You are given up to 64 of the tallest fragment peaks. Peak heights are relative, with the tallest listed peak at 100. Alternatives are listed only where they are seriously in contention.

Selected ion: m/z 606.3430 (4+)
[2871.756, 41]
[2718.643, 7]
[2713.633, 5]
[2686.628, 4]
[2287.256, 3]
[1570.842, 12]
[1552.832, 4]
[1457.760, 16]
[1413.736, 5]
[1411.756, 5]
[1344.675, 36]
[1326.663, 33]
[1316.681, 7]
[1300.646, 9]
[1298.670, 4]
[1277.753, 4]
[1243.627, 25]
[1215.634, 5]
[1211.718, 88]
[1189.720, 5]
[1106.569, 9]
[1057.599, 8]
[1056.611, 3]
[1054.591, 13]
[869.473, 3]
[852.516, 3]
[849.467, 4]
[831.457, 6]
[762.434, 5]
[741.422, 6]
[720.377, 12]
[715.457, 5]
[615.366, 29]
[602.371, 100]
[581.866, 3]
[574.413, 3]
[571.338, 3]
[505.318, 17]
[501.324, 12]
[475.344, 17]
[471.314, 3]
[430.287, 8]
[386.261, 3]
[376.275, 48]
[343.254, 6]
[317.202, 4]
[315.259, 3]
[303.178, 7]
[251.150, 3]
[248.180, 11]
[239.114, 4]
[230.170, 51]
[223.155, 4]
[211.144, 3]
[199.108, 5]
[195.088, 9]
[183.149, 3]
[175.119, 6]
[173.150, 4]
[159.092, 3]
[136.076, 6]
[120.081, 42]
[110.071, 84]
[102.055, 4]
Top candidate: (+229.16)-SLANFSAGEHTILHLPEK(+229.16)
Est. probability: 99%
Mods: a TMT 6/10/11-plex tag on the N-terminus and a TMT 6/10/11-plex tag on K18
Chemical formula: C104[13C]8H178N26[15N]2O31
Backbone bonds with an ion: 15 of 17
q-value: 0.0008
Protein: Focadhesin (FOCAD, Q5VW36)
Residues: 713-730
Residues the ladder does not order: A7-E9
Explained peaks: {"y3": 602.371, "imm(H)": 110.071, "tag ion": 230.170, "y1": 376.275, "imm(F)": 120.081, "b11": 1344.675, "b11-H2O": 1326.663, "b4": 615.366, "b10": 1243.627, "y2": 505.318, "b12": 1457.760, "b12-H2O++": 720.377, "b3": 501.324, "b13": 1570.842, "b9": 1106.569, "b2": 430.287, "a11": 1316.681, "b6-H2O": 831.457, "a10": 1215.634, "y4": 715.457, "b5": 762.434, "b6": 849.467, "b13-H2O": 1552.832, "b1": 317.202, "HT internal": 239.114, "imm(E)": 102.055, "LH-CO internal": 223.155, "LP-CO internal": 183.149, "LH internal": 251.150, "y5": 852.516, "LP internal": 211.144}

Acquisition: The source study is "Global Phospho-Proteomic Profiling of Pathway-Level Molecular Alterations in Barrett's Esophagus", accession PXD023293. Source species: Homo sapiens. Sample details: material: esophageal biopsy; multiplexed: Barrett's esophagus, paired adjacent normal and non-Barrett's control biopsies. Digestion enzyme: trypsin. Mass spectrometer: Q Exactive HF-X. Peaks come from MaxQuant's processed lists, in which most multiply charged fragments are given as 1+.